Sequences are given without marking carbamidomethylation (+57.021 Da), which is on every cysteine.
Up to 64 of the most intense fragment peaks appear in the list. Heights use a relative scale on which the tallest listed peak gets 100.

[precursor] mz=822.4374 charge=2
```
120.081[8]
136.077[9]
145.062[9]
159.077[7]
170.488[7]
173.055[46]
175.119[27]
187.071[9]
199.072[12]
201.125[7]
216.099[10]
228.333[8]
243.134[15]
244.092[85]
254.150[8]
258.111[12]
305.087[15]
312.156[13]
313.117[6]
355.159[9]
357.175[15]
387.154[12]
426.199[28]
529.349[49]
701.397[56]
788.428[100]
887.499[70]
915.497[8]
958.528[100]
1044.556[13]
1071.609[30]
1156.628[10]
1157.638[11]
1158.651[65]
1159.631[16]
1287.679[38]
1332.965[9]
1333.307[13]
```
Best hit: DGALESLAVSGDLQLR
ID confidence: confident
Next best: none close
Backbone bonds with an ion: 11 of 15
Source protein: Coatomer subunit delta (SMACR_01924, A0A8S8ZHH7)
Position in protein: 292-307
Order taken from the database: D1-G2, G11-D12, L13-L15
Peak identities: 145.06 a2 | 173.06 b2 | 175.12 y1 | 201.13 int SL | 216.10 a3 | 243.13 int LE | 244.09 b3 | 357.18 b4 | 529.35 y4 | 701.40 y6 | 788.43 y7 | 887.50 y8 | 958.53 y9 | 1071.61 y10 | 1158.65 y11 | 1287.68 y12

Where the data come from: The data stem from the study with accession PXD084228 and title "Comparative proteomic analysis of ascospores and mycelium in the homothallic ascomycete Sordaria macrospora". Source organism: Sordaria macrospora. Experimental condition: genotype: wild type; medium: SWG medium. The peptides come from proteins digested with trypsin. Spectra were recorded on Q Exactive HF using HCD fragmentation.